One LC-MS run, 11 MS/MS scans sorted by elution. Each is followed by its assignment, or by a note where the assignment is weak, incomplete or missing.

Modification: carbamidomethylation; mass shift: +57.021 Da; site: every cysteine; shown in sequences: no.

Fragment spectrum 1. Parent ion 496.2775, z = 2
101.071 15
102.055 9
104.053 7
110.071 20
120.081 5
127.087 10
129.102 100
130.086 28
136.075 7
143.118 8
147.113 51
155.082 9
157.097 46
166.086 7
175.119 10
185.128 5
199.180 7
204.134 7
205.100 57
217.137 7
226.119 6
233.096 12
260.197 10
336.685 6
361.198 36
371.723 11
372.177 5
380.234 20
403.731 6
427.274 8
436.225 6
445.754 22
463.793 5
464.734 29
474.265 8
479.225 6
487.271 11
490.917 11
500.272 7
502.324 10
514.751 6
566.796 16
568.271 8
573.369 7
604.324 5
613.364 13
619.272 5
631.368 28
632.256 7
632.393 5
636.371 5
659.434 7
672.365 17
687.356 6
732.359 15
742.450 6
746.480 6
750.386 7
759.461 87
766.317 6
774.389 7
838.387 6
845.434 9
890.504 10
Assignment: TMKEELLK (0.99)
Identified fragments:
m/z 147.113: y1 +K
m/z 260.197: y2 +L
m/z 502.324: y4 +EL
m/z 631.368: y5 +E
m/z 759.461: y6 +K
m/z 380.234: y6(2+)
m/z 890.504: y7 +M
m/z 445.754: y7(2+)
m/z 233.096: b2 +TM
m/z 619.272: b5 +KEE
m/z 732.359: b6 +L
m/z 129.102: y1-H2O
m/z 130.086: y1-NH3
m/z 371.723: y6-NH3(2+)
m/z 205.100: a2
m/z 487.271: precursor-H2O(2+)
m/z 372.177: int. EEL
m/z 500.272: int. KEEL
m/z 102.055: Imm-E
m/z 104.053: Imm-M

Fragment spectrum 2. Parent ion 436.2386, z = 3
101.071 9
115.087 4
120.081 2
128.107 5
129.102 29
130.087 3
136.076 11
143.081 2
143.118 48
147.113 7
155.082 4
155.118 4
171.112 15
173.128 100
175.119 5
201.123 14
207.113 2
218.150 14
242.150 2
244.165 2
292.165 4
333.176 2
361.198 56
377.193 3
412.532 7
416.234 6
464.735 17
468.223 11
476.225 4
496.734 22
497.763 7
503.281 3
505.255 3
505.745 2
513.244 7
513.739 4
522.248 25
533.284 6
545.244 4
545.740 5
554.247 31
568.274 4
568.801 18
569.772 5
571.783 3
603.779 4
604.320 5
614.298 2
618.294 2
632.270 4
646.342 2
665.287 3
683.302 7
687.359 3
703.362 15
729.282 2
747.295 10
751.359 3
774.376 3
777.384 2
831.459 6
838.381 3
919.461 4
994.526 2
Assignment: GIAAYKAEGIDAK (0.50); GLAAYKAEGIDAK (0.50)
Identified fragments (top candidate):
m/z 147.113: y1 +K
m/z 218.150: y2 +A
m/z 333.176: y3 +D
m/z 503.281: y5 +GI
m/z 703.362: y7 +AE
m/z 831.459: y8 +K
m/z 416.234: y8(2+)
m/z 994.526: y9 +Y
m/z 497.763: y9(2+)
m/z 533.284: y10(2+) +A
m/z 568.801: y11(2+) +A
m/z 171.112: b2 +GI
m/z 242.150: b3 +A
m/z 129.102: y1-H2O
m/z 130.087: y1-NH3
m/z 201.123: y2-NH3
m/z 143.118: a2
m/z 136.076: Imm-Y

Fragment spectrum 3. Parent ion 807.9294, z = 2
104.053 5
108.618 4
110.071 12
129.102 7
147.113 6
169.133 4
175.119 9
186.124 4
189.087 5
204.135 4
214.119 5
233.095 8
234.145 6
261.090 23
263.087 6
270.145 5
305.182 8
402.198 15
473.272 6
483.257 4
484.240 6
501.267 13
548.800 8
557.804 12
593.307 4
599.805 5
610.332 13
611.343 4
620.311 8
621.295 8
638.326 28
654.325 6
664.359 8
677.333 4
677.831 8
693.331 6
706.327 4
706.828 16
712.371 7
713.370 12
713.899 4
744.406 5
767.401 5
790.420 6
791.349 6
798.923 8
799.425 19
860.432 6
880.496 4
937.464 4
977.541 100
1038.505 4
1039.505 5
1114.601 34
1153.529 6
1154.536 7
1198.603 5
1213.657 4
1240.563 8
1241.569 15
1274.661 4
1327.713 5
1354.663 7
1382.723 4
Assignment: TSVNVHPLLSGYATR (0.90)
Identified fragments:
m/z 175.119: y1 +R
m/z 654.325: y6
m/z 767.401: y7 +L
m/z 880.496: y8 +L
m/z 977.541: y9 +P
m/z 1114.601: y10 +H
m/z 557.804: y10(2+)
m/z 1327.713: y12 +NV
m/z 664.359: y12(2+)
m/z 713.899: y13(2+) +V
m/z 189.087: b2 +TS
m/z 402.198: b4 +VN
m/z 501.267: b5 +V
m/z 638.326: b6 +H
m/z 548.800: y10-H2O(2+)
m/z 270.145: b3-H2O
m/z 483.257: b5-H2O
m/z 484.240: b5-NH3
m/z 620.311: b6-H2O
m/z 621.295: b6-NH3
m/z 712.371: b14-NH3(2+)
m/z 473.272: a5
m/z 610.332: a6
m/z 798.923: precursor-H2O(2+)
m/z 799.425: precursor-NH3(2+)
m/z 186.124: int. VN-CO
m/z 214.119: int. VN
m/z 110.071: Imm-H

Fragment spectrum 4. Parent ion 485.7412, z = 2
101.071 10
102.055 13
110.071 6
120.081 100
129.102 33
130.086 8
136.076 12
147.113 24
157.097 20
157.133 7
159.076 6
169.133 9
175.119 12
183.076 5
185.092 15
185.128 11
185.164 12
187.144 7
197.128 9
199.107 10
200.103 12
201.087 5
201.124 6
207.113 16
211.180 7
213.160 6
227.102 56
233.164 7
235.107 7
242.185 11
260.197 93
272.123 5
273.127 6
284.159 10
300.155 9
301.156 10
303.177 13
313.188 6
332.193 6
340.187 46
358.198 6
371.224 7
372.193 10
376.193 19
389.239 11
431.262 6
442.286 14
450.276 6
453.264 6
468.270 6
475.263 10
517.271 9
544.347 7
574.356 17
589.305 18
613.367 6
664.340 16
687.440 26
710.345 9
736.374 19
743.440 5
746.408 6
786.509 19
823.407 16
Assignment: FSFNVSGGR (0.99)
Identified fragments:
m/z 175.119: y1 +R
m/z 376.193: y4 +SGG
m/z 475.263: y5 +V
m/z 589.305: y6 +N
m/z 736.374: y7 +F
m/z 823.407: y8 +S
m/z 235.107: b2 +FS
m/z 207.113: a2
m/z 120.081: Imm-F
Likely also present: AQLAQAEAQLVNAK (3+), giving y1 147.113, b2 200.103, b3 313.188, y3 332.193, y4 431.262, y5 544.347, y7 743.440

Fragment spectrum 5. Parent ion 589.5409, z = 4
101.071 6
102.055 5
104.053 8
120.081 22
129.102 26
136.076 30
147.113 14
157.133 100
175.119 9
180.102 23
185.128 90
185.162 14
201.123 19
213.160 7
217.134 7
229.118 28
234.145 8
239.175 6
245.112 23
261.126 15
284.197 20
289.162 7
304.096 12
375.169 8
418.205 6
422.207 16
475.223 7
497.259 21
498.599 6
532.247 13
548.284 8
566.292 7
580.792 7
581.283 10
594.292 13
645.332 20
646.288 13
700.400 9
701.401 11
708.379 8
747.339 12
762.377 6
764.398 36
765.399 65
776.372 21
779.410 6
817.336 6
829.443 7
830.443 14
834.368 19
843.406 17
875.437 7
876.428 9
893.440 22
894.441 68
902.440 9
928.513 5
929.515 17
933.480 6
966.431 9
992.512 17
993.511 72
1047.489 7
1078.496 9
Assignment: IM(+15.99)VDFKGDKVQPFSTNNENR (0.90)
Identified fragments:
m/z 175.119: y1 +R
m/z 289.162: y2 +N
m/z 418.205: y3 +E
m/z 532.247: y4 +N
m/z 646.288: y5 +N
m/z 747.339: y6 +T
m/z 834.368: y7 +S
m/z 1078.496: y9 +PF
m/z 261.126: b2 +IM(+15.99)
m/z 475.223: b4 +VD
m/z 817.336: y7-NH3
m/z 566.292: b10-H2O(2+)
m/z 101.071: Imm-Q
m/z 102.055: Imm-E
m/z 104.053: Imm-M
m/z 120.081: Imm-F
Likely also present: AIVEGINM(+15.99)VSK (2+), giving y1 147.113, b2 185.128, y2 234.145, b3 284.197, y5 594.292, y7 764.398, y8 893.440, y9 992.512

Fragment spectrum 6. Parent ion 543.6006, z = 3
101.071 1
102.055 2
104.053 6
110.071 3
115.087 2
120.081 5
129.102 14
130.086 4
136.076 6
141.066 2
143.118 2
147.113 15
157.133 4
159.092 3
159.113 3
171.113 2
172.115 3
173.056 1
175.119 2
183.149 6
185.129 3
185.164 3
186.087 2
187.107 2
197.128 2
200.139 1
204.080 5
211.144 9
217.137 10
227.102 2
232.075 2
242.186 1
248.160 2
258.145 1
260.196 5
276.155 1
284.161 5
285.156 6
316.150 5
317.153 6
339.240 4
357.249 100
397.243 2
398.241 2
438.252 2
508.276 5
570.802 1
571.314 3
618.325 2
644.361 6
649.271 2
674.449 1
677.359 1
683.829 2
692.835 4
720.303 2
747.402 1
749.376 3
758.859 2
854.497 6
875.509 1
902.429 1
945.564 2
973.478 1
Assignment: MIEDFEEKVPYTK (0.99)
Identified fragments:
m/z 147.113: y1 +K
m/z 248.160: y2 +T
m/z 508.276: y4 +PY
m/z 570.802: y9(2+)
m/z 692.835: y11(2+) +ED
m/z 749.376: y12(2+) +I
m/z 129.102: y1-H2O
m/z 130.086: y1-NH3
m/z 683.829: y11-H2O(2+)
m/z 217.137: a2
m/z 102.055: Imm-E
m/z 104.053: Imm-M
m/z 120.081: Imm-F
m/z 136.076: Imm-Y

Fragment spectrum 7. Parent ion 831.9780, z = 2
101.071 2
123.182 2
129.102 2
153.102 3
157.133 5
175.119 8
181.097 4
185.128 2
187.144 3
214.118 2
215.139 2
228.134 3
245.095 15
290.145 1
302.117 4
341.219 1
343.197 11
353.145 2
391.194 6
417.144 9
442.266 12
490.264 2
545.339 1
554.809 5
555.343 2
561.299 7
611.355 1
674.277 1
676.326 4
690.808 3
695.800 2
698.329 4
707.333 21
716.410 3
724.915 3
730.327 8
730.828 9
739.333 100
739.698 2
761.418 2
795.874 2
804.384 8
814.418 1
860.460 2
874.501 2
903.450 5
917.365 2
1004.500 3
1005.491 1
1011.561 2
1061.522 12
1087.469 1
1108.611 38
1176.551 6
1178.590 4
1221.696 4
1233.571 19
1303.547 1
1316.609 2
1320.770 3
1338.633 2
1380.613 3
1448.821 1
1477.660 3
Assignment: TIQVIPHITDEIKR (0.99)
Identified fragments:
m/z 175.119: y1 +R
m/z 545.339: y4 +EIK
m/z 761.418: y6 +TD
m/z 874.501: y7 +I
m/z 1011.561: y8 +H
m/z 1108.611: y9 +P
m/z 554.809: y9(2+)
m/z 1221.696: y10 +I
m/z 611.355: y10(2+)
m/z 1320.770: y11 +V
m/z 1448.821: y12 +Q
m/z 724.915: y12(2+)
m/z 215.139: b2 +TI
m/z 343.197: b3 +Q
m/z 442.266: b4 +V
m/z 187.144: a2
m/z 341.219: int. IQV
m/z 101.071: Imm-Q

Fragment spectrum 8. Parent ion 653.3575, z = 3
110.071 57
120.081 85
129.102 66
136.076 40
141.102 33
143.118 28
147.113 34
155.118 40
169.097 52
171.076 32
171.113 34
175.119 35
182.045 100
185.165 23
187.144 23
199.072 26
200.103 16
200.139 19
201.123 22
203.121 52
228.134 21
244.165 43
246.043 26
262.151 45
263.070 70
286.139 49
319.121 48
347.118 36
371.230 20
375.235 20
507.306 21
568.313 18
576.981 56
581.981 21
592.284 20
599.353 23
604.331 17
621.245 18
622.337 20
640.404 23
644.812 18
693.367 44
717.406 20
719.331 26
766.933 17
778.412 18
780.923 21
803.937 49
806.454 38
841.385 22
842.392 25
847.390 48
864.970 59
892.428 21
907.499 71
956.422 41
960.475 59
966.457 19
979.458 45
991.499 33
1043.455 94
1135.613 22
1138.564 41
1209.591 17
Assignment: ITHPNAHFIDDIRPLAK (0.60)
Identified fragments:
m/z 147.113: y1 +K
m/z 803.937: y14(2+)
m/z 581.981: y15(3+) +H
m/z 129.102: y1-H2O
m/z 200.139: y2-H2O
m/z 201.123: y2-NH3
m/z 187.144: a2
m/z 110.071: Imm-H
m/z 120.081: Imm-F
Likely also present: VADITLADFGRK (2+), giving b2 171.113, b3 286.139, y4 507.306, y6 693.367, y7 806.454, y8 907.499, y10 1135.613

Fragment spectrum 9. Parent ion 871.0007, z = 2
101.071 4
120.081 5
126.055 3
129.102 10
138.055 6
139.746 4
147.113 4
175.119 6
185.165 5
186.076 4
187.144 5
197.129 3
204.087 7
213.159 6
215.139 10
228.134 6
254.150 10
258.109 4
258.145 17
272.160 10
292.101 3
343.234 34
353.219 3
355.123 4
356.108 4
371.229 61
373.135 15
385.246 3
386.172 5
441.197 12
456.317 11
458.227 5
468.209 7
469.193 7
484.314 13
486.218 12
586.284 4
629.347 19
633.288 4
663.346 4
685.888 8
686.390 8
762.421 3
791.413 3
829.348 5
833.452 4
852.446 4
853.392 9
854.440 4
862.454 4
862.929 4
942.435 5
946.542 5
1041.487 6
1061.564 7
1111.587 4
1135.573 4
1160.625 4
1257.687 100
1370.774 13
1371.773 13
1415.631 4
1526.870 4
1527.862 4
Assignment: ITGVIPVDLAVEQMKK (0.99)
Identified fragments:
m/z 147.113: y1 +K
m/z 663.346: y5
m/z 762.421: y6 +V
m/z 833.452: y7 +A
m/z 946.542: y8 +L
m/z 1061.564: y9 +D
m/z 1160.625: y10 +V
m/z 1257.687: y11 +P
m/z 629.347: y11(2+)
m/z 1370.774: y12 +I
m/z 685.888: y12(2+)
m/z 1526.870: y14 +GV
m/z 215.139: b2 +IT
m/z 272.160: b3 +G
m/z 371.229: b4 +V
m/z 484.314: b5 +I
m/z 129.102: y1-H2O
m/z 197.129: b2-H2O
m/z 254.150: b3-H2O
m/z 353.219: b4-H2O
m/z 187.144: a2
m/z 343.234: a4
m/z 456.317: a5
m/z 185.165: int. VI-CO
m/z 213.159: int. VI
m/z 258.109: int. EQ
m/z 258.145: int. TGV
m/z 101.071: Imm-Q
m/z 686.390: y12(2+) 13C
m/z 1371.773: y12 13C
m/z 1527.862: y14 13C

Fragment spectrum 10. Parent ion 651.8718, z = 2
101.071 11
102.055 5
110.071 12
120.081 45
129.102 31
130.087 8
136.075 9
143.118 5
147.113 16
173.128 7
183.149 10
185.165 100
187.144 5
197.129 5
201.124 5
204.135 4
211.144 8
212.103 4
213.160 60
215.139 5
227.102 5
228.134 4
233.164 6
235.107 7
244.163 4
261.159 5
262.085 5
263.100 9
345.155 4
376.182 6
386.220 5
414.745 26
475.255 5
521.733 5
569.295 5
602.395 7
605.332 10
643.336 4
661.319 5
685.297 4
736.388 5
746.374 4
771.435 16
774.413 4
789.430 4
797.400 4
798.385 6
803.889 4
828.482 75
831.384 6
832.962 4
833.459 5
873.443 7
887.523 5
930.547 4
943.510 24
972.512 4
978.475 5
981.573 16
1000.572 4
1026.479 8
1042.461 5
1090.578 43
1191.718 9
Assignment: VLFDPETGALLK (0.90)
Identified fragments:
m/z 147.113: y1 +K
m/z 828.482: y8
m/z 414.745: y8(2+)
m/z 943.510: y9 +D
m/z 1090.578: y10 +F
m/z 213.160: b2 +VL
m/z 475.255: b4 +FD
m/z 129.102: y1-H2O
m/z 130.087: y1-NH3
m/z 185.165: a2
m/z 227.102: int. PE
m/z 233.164: int. LF-CO
m/z 261.159: int. LF
m/z 569.295: int. PETGAL
m/z 102.055: Imm-E
m/z 120.081: Imm-F
Likely also present: VLNDKFGILDGLM(+15.99)TTVHSTTATQK (4+), giving y7 736.388, b7 774.413, y8 873.443, y9 972.512

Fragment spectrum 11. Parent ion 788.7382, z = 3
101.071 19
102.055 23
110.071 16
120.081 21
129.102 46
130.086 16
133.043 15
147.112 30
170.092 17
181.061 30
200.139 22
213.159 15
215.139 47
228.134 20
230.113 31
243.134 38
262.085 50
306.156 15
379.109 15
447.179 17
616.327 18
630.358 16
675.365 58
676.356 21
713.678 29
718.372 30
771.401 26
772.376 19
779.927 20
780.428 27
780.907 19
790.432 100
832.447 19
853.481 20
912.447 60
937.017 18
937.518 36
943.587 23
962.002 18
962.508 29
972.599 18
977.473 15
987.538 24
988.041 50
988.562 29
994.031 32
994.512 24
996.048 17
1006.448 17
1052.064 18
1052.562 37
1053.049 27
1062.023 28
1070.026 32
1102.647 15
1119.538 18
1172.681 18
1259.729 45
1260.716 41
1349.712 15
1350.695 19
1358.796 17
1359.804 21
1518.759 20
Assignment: NM(+15.99)ETGEQSLVSAEELIQTLKK (0.90)
Identified fragments:
m/z 147.112: y1 +K
m/z 972.599: y8
m/z 1172.681: y10 +AE
m/z 1259.729: y11 +S
m/z 630.358: y11(2+)
m/z 1358.796: y12 +V
m/z 937.017: y17(2+)
m/z 987.538: y18(2+) +T
m/z 1052.064: y19(2+) +E
m/z 262.085: b2 +NM(+15.99)
m/z 129.102: y1-H2O
m/z 130.086: y1-NH3
m/z 101.071: Imm-Q
m/z 102.055: Imm-E
m/z 937.518: y17(2+) 13C
m/z 988.041: y18(2+) 13C
m/z 1052.562: y19(2+) 13C
m/z 1359.804: y12 13C

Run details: Digestion enzyme: trypsin. Acquisition: HCD on Orbitrap Exploris 480.